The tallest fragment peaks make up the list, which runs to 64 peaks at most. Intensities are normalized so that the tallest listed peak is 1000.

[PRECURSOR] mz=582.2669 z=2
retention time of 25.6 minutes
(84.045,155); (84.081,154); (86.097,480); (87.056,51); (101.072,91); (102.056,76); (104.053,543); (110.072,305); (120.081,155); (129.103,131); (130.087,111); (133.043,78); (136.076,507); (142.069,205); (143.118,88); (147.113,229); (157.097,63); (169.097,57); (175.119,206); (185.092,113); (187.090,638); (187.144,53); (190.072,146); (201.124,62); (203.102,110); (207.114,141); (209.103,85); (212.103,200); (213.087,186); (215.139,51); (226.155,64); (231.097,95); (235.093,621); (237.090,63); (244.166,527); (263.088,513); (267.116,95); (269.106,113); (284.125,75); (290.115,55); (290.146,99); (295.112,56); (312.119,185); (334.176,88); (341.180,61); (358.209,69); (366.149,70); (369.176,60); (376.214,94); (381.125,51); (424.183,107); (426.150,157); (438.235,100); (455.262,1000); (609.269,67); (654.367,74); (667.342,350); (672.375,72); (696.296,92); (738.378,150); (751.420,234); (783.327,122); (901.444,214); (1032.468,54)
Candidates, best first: {"MMYAPDPNPK": "firm"}
PTMs: none | Precursor error: +3.6 ppm | Explained intensity: 58% | Bond coverage: 7 of 9 | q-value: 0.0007
Ion assignments:
147.113 → y1
244.166 → y2
358.209 → y3
455.262 → y4
667.342 → y6
334.176 → y6^2
738.378 → y7
901.444 → y8
263.088 → b2
426.150 → b3
129.103 → y1-H2O
130.087 → y1-NH3
226.155 → y2-H2O
341.180 → y3-NH3
438.235 → y4-NH3
235.093 → a2
169.097 → int. AP
185.092 → int. PD-CO
212.103 → int. PN
213.087 → int. PD
267.116 → int. MY-CO
284.125 → int. APD
295.112 → int. MY
366.149 → int. MYA
424.183 → int. PDPN
84.081 → K-NH3 immonium
87.056 → N immonium
104.053 → M immonium
136.076 → Y immonium

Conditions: Digestion was done with trypsin. The fragmentation method was HCD.